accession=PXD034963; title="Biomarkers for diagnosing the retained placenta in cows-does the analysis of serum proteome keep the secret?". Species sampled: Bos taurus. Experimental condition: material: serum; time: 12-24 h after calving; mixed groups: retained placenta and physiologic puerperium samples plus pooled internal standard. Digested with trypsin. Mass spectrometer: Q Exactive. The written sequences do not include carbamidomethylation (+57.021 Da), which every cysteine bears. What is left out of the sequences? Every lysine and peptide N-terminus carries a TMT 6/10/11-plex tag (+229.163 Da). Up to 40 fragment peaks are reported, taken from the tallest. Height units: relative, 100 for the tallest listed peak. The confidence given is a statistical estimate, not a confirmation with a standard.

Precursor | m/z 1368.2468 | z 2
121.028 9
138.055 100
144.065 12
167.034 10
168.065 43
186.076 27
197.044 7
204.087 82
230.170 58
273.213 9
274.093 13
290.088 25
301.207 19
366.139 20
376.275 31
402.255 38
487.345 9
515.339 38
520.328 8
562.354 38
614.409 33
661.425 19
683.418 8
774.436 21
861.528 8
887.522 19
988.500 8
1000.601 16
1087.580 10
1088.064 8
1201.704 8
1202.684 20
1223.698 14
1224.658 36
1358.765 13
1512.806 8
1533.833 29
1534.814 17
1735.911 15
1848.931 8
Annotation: nothing assigned
Best match: not identified